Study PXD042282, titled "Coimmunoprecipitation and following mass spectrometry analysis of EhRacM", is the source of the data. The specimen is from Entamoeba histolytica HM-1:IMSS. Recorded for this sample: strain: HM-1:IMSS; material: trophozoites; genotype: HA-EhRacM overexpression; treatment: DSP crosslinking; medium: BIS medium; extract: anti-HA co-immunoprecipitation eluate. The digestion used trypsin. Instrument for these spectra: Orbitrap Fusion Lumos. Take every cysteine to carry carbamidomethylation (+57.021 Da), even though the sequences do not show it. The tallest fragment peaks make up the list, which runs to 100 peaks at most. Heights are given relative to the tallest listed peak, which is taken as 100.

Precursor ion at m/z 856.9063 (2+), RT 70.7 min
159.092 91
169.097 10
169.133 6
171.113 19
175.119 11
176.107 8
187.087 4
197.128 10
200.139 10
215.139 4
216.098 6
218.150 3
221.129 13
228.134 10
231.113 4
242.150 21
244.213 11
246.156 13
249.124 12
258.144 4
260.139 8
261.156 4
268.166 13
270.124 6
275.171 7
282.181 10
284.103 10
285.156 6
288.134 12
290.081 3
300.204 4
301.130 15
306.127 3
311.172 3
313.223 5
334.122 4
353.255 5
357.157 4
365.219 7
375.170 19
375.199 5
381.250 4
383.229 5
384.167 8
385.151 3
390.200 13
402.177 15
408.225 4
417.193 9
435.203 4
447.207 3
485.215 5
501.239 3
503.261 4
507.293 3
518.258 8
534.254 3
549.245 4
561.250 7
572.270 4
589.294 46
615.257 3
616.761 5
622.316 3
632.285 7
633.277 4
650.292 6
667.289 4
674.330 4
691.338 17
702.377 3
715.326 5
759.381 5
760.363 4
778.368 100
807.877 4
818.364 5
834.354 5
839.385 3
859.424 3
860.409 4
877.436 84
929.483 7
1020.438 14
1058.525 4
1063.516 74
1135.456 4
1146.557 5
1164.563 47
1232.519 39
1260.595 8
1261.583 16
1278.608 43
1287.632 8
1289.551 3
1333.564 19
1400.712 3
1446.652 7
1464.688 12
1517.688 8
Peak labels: y1 (175.119), y2 (246.156), y3 (375.199), y4 (503.261), y6 (691.338), y7 (778.368), y8 (877.436), y9 (1063.516), y10 (1164.563), y11 (1278.608), y12 (1464.688), b2 (249.124), b3 (435.203), b4 (549.245), b5 (650.292), y7-H2O (760.363), y8-H2O (859.424), y8-NH3 (860.409), y10-H2O (1146.557), y11-H2O (1260.595), y11-NH3 (1261.583), b2-H2O (231.113), b3-H2O (417.193), b5-H2O (632.285), b6-H2O (818.364), a2 (221.129), internal-NT (216.098), internal-TW-CO (260.139), internal-TW-H2O (270.124), internal-TW (288.134), internal-WN (301.130), internal-TWN-H2O (384.167), internal-TWN (402.177), W immonium (159.092)
Possible sequences:
1. FTWNTWVSTSQEAR (0.99)
Elemental formula: C77H109N21O24
Precursor error: +1.5 ppm
Bond coverage: 11 of 13
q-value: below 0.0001
Source protein: Protein transport protein SEC23 (EHI_008730, A0A8U0WPW4)
Protein's organism: Entamoeba histolytica
Neutral mass: 1711.798 Da
Residues the ladder does not order: F1-T2, T9-S10